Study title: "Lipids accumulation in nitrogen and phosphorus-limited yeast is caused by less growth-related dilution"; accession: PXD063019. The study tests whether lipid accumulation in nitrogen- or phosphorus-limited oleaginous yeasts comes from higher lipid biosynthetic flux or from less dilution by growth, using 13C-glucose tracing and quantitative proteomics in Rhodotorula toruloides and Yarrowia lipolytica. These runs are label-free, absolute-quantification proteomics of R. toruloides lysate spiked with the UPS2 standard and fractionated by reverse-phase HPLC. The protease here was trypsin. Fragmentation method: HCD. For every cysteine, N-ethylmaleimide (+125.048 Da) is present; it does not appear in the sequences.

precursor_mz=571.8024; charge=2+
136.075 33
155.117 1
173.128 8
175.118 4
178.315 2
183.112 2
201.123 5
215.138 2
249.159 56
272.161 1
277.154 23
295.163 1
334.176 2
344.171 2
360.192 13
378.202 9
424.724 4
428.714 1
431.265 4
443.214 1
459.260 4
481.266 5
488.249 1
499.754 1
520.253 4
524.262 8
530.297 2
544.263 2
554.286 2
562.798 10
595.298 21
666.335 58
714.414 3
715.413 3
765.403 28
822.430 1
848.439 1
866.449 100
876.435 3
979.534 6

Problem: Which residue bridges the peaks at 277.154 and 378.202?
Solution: The gap is 101.048, which matches threonine (T), residue mass 101.048.

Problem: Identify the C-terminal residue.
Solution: Arginine (R)

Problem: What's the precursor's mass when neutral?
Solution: 1141.590 Da, which is the difference m/z − 1.00728 multiplied by 2.

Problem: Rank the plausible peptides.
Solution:
- YLTVAAYWR 99%

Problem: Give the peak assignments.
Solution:
immonium Y: 136.075
internal TV-CO: 173.128
y(1): 175.118
internal TV-H2O: 183.112
internal TV: 201.123
internal LT: 215.138
a(2): 249.159
internal TVA: 272.161
b(2): 277.154
y(2)-NH3: 344.171
b(3)-H2O: 360.192
b(3): 378.202
y(7)-H2O^2+: 424.724
b(4)-H2O: 459.260
y(8)-H2O^2+: 481.266
y(3): 524.262
b(5)-H2O: 530.297
precursor-H2O^2+: 562.798
y(4): 595.298
y(5): 666.335
y(6): 765.403
y(7)-H2O: 848.439
y(7): 866.449
y(8): 979.534

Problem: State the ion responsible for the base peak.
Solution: The peak at m/z 866.449 belongs to y(7), i.e. the last 7 residues (TVAAYWR), charge 1+.

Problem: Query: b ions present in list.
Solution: b2 and b3.

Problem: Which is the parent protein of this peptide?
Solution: Tubulin beta chain (RHTO0S_14e04038g, A0A061BKD4, Rhodotorula toruloides), residues 310 to 318 (not unique: other genes encoding it, 3).